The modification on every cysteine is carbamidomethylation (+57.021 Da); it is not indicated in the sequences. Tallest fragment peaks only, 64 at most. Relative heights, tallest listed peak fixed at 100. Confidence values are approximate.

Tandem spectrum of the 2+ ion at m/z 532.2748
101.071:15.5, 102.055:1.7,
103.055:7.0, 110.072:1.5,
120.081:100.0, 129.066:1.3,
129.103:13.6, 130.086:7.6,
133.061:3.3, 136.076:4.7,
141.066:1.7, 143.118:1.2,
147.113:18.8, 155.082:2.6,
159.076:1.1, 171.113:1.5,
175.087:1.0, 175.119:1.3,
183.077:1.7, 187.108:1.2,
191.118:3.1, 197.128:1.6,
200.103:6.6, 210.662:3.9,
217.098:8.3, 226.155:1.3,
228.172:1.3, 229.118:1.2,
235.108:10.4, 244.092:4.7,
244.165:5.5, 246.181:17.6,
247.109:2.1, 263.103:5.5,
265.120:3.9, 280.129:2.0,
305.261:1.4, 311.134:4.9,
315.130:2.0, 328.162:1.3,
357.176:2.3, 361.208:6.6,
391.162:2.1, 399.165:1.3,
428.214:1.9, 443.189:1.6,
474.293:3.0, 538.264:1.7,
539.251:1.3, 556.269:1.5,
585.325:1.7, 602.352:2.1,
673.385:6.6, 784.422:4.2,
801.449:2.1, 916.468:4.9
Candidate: FDQAQIDVK (0.99)
Theoretical neutral mass: 1062.5346 Da
Mass error: +0.4 ppm
Share of listed intensity explained: 76%
Bonds covered: 8 of 8
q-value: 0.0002
Protein's organism: Cupriavidus necator
Order not shown by the fragments: none
Annotated peaks: 101.071 = imm(Q) | 120.081 = imm(F) | 129.103 = y1-H2O | 130.086 = y1-NH3 | 147.113 = y1 | 200.103 = QA internal | 228.172 = y2-H2O | 229.118 = ID internal | 235.108 = a2 | 244.092 = DQ internal | 246.181 = y2 | 263.103 = b2 | 315.130 = DQA internal | 328.162 = QAQ internal | 357.176 = QID internal | 361.208 = y3 | 391.162 = b3 | 428.214 = AQID internal | 443.189 = DQAQ internal | 474.293 = y4 | 585.325 = y5-NH3 | 602.352 = y5 | 673.385 = y6 | 784.422 = y7-NH3 | 801.449 = y7 | 916.468 = y8

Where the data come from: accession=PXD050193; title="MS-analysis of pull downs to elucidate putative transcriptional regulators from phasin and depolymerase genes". The biological material was derived from Cupriavidus necator H16. Sample conditions: strain: Re2058/pCB113 (derived from H16); material: promoter pull-down eluate from crude protein extract; medium: mineral salts medium with canola oil and urea; treatment: promoter DNA pull-down. Digest: trypsin. Spectra were acquired on Q Exactive HF. Note that fragments of known charge are reported as if singly charged.